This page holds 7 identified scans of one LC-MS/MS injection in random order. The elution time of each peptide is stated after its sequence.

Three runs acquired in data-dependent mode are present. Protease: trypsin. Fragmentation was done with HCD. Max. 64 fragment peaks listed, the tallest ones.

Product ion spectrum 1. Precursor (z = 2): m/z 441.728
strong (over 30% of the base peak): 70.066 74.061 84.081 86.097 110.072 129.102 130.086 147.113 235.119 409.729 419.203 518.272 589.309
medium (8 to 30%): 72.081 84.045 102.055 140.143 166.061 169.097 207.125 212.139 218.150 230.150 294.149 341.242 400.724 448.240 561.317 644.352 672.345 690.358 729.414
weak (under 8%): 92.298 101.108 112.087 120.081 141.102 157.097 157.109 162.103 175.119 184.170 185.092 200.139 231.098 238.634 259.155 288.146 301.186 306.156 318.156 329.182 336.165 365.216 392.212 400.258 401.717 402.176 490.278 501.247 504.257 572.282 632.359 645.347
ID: RFDVAM[Oxidation]K
Confidence: 0.99
Next best: none found
Peak assignments: 147.113 = y1, 294.149 = y2, 419.203 = b3, 518.272 = b4, 589.309 = b5, 129.102 = y1-H2O, 130.086 = y1-NH3, 230.150 = y2-CH4SO, 301.186 = y3-CH4SO, 400.258 = y4-CH4SO, 402.176 = b3-NH3, 501.247 = b4-NH3, 572.282 = b5-NH3, 672.345 = b6-CH4SO, 490.278 = a4, 561.317 = a5, 409.729 = precursor-CH4SO^2, 72.081 = immonium V, 84.081 = immonium K-NH3, 101.108 = immonium K, 112.087 = immonium R-NH3, 120.081 = immonium F
Retention time: 13.1 min

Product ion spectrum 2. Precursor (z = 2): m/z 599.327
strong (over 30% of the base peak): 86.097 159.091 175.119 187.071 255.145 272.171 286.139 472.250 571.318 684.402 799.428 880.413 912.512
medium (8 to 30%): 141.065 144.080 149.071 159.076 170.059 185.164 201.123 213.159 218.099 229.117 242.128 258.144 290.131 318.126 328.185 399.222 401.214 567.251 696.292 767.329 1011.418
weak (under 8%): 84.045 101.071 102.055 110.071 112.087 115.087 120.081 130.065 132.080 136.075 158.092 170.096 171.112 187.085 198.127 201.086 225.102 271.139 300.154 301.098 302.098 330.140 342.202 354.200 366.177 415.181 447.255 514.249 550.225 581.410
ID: GEVLDIVAEPR
Confidence: 0.99
Next best: none found
Peak assignments: 175.119 = y1, 272.171 = y2, 401.214 = y3, 472.250 = y4, 571.318 = y5, 684.402 = y6, 799.428 = y7, 912.512 = y8, 187.071 = b2, 286.139 = b3, 399.222 = b4, 514.249 = b5, 158.092 = y1-NH3, 255.145 = y2-NH3, 159.076 = a2, 258.144 = a3, 171.112 = internal VA, 185.164 = internal VL-CO, 201.086 = internal AE, 201.123 = internal EV-CO, 213.159 = internal VL, 229.117 = internal EV, 300.154 = internal VAE, 328.185 = internal VLD, 342.202 = internal EVL, 84.045 = immonium E-H2O, 86.097 = immonium L/I, 102.055 = immonium E, 112.087 = immonium R-NH3
Looks chimeric with: WMIAEGYGDR, 2+, precursor 599.27. Ions: 318.126 = b2, 567.251 = y5, 696.292 = y6, 767.329 = y7, 880.413 = y8
Retention time: 22.6 min

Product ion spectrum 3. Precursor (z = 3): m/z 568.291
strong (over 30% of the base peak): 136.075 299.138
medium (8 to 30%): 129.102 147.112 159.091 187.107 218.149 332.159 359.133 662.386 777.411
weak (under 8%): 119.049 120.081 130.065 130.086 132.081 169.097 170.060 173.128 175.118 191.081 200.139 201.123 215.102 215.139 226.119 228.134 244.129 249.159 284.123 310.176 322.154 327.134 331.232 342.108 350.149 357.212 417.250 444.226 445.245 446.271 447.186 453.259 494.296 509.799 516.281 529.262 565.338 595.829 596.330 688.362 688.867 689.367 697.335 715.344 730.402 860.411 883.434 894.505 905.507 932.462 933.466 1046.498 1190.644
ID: YYWGDIKDPAYLAK
Confidence: 0.90
Next best: none found
Peak assignments: 147.112 = y1, 218.149 = y2, 331.232 = y3, 494.296 = y4, 565.338 = y5, 662.386 = y6, 777.411 = y7, 905.507 = y8, 453.259 = y8^2, 509.799 = y9^2, 1190.644 = y11, 595.829 = y11^2, 688.867 = y12^2, 327.134 = b2, 129.102 = y1-H2O, 130.086 = y1-NH3, 200.139 = y2-H2O, 201.123 = y2-NH3, 299.138 = a2, 169.097 = internal PA, 244.129 = internal KD, 284.123 = internal DPA, 322.154 = internal YW-CO, 332.159 = internal PAY, 350.149 = internal YW, 357.212 = internal DIK, 359.133 = internal WGD, 445.245 = internal PAYL, 447.186 = internal DPAY, 516.281 = internal PAYLA, 136.075 = immonium Y, 159.091 = immonium W, 596.330 = y11^2 iso1, 689.367 = y12^2 iso1
Retention time: 24.4 min

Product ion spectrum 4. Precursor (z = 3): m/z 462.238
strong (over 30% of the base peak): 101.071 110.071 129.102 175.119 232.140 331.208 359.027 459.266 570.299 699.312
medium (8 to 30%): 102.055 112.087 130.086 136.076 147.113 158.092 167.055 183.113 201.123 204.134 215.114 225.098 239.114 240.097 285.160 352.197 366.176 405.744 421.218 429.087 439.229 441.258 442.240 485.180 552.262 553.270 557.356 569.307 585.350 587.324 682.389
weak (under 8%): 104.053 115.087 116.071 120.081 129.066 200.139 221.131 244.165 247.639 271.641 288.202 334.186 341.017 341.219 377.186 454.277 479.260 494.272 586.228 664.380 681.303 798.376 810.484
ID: LTHSMEVQQVGR
Confidence: 0.99
Next best: none found
Peak assignments: 175.119 = y1, 232.140 = y2, 331.208 = y3, 459.266 = y4, 587.324 = y5, 352.197 = b3, 439.229 = b4, 699.312 = b6, 798.376 = b7, 158.092 = y1-NH3, 215.114 = y2-NH3, 441.258 = y4-H2O, 442.240 = y4-NH3, 570.299 = y5-NH3, 334.186 = b3-H2O, 421.218 = b4-H2O, 552.262 = b5-H2O, 681.303 = b6-H2O, 485.180 = internal HSME, 101.071 = immonium Q, 102.055 = immonium E, 104.053 = immonium M, 110.071 = immonium H, 112.087 = immonium R-NH3
Looks chimeric with: LKLDHLGK, 2+, precursor 462.29. Ions: 147.113 = y1, 204.134 = y2, 454.277 = y4, 569.307 = y5, 682.389 = y6, 810.484 = y7
Retention time: 14.5 min

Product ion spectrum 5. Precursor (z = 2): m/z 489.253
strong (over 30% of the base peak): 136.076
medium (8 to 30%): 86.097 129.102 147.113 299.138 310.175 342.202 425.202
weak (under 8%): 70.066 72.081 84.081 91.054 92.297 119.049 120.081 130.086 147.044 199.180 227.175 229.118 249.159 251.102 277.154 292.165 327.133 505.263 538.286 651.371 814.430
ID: YYLLDYK
Confidence: 0.99
Next best: none found
Peak assignments: 147.113 = y1, 310.175 = y2, 425.202 = y3, 538.286 = y4, 651.371 = y5, 814.430 = y6, 327.133 = b2, 129.102 = y1-H2O, 130.086 = y1-NH3, 292.165 = y2-H2O, 299.138 = a2, 199.180 = internal LL-CO, 227.175 = internal LL, 229.118 = internal LD, 249.159 = internal YL-CO, 277.154 = internal YL, 342.202 = internal LLD, 505.263 = internal YLLD, 84.081 = immonium K-NH3, 86.097 = immonium L/I, 136.076 = immonium Y
Retention time: 23.3 min

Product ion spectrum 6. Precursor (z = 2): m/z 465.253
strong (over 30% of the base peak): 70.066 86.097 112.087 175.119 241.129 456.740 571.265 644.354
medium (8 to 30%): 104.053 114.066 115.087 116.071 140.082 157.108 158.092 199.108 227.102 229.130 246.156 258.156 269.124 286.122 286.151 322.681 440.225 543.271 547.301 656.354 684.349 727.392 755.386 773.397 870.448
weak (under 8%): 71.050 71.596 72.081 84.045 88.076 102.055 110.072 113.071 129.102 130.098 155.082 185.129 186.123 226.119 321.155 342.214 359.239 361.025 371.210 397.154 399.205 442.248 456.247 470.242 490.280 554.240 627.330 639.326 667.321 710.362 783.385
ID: REPGMLAR
Confidence: 0.99
Next best: none found
Peak assignments: 175.119 = y1, 246.156 = y2, 359.239 = y3, 490.280 = y4, 547.301 = y5, 644.354 = y6, 322.681 = y6^2, 773.397 = y7, 286.151 = b2, 440.225 = b4, 571.265 = b5, 684.349 = b6, 755.386 = b7, 157.108 = y1-H2O, 158.092 = y1-NH3, 229.130 = y2-NH3, 342.214 = y3-NH3, 627.330 = y6-NH3, 269.124 = b2-NH3, 554.240 = b5-NH3, 667.321 = b6-NH3, 258.156 = a2, 543.271 = a5, 656.354 = a6, 727.392 = a7, 456.247 = precursor-H2O^2, 456.740 = precursor-NH3^2, 155.082 = internal PG, 185.129 = internal LA, 199.108 = internal EP-CO, 227.102 = internal EP, 286.122 = internal PGM, 399.205 = internal PGML, 470.242 = internal PGMLA, 70.066 = immonium P, 84.045 = immonium E-H2O, 86.097 = immonium L/I, 102.055 = immonium E, 104.053 = immonium M, 112.087 = immonium R-NH3
Retention time: 13.6 min

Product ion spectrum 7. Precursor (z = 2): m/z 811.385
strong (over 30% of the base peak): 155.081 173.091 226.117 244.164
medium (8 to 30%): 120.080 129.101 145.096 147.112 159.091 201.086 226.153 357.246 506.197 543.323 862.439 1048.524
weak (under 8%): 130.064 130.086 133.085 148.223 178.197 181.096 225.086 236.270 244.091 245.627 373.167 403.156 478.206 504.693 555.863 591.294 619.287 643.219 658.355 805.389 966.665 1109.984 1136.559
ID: ATAENSWGFDWLPK
Confidence: 0.99
Next best: none found
Peak assignments: 147.112 = y1, 244.164 = y2, 357.246 = y3, 543.323 = y4, 658.355 = y5, 862.439 = y7, 1048.524 = y8, 173.091 = b2, 373.167 = b4, 129.101 = y1-H2O, 130.086 = y1-NH3, 226.153 = y2-H2O, 155.081 = b2-H2O, 226.117 = b3-H2O, 145.096 = a2, 201.086 = internal AE, 244.091 = internal EN, 478.206 = internal SWGF, 506.197 = internal WGFD, 120.080 = immonium F, 159.091 = immonium W
Retention time: 30.5 min